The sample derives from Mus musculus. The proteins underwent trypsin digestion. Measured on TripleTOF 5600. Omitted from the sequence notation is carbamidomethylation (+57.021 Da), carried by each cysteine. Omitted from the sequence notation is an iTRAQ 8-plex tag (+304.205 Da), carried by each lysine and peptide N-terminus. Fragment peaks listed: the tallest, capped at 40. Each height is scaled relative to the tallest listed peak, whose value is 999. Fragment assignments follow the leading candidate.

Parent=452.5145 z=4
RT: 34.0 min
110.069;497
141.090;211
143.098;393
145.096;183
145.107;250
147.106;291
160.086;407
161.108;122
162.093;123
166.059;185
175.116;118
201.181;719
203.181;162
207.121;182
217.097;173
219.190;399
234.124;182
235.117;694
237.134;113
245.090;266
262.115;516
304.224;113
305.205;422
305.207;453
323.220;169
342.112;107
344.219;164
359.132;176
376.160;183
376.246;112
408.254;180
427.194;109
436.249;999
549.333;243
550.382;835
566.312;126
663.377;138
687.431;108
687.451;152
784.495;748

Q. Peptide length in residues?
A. Its length is 10 residues.

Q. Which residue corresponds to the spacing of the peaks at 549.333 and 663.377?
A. A gap of 114.044 fits asparagine (N), residue mass 114.043.

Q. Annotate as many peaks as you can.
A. 550.382 y2 +VK; 687.451 y3 +H; 344.219 y3²⁺; 784.495 y4 +P; 436.249 b1 +M; 549.333 b2 +L; 663.377 b3 +N; 408.254 a1; 376.160 int NFN; 110.069 H immonium

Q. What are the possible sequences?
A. MLNFNVPHVK
Match confidence: 0.99

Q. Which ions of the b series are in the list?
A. b1, b2 and b3.

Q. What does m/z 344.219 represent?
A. You are looking at y3²⁺ at m/z 344.219, which corresponds to the last 3 residues (HVK), charge 2+.

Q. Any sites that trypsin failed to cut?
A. No.

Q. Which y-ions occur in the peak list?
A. y2, y3 and y4.